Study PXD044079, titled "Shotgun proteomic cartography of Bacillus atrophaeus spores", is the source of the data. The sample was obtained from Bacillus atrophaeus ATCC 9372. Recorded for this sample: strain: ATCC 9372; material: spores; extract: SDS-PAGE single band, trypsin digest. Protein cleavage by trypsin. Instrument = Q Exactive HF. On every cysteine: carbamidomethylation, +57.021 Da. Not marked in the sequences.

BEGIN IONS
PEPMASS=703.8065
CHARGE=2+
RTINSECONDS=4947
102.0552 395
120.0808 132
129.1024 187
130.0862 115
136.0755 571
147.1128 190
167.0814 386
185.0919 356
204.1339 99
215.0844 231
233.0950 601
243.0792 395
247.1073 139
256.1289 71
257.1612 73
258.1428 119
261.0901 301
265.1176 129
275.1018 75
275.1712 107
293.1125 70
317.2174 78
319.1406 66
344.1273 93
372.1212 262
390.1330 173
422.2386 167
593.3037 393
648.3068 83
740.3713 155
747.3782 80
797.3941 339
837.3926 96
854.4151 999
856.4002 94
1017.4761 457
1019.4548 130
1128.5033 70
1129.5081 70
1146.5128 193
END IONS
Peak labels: 102.0552 (a1) | 120.0808 (imm F) | 129.1024 (y1-H2O) | 130.0862 (y1-NH3) | 136.0755 (imm Y) | 147.1128 (y1) | 233.0950 (a2) | 243.0792 (b2-H2O) | 257.1612 (y2-H2O) | 258.1428 (y2-NH3) | 261.0901 (b2) | 265.1176 (internal-EY-CO) | 275.1018 (internal-EY-H2O) | 275.1712 (y2) | 293.1125 (internal-EY) | 319.1406 (internal-FGN) | 372.1212 (b3-H2O) | 390.1330 (b3) | 422.2386 (y3) | 593.3037 (y5) | 740.3713 (y6) | 797.3941 (y7) | 837.3926 (y8-NH3) | 854.4151 (y8) | 1017.4761 (y9) | 1128.5033 (y10-H2O) | 1129.5081 (y10-H2O M+1) | 1146.5128 (y10)
Rank 1: EMEYGGFGNFQK - 99%
Molecular formula: C63H87N15O20S | Intensity explained: 79% | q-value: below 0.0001 | Source protein: YugK (BATR1942_13525, A0ABM5M0D3) | Protein positions: 365-376 | Protein's organism: Bacillus atrophaeus | Neutral mass: 1405.598 Da | Stretches of unproven order: E1-M2, G8-N9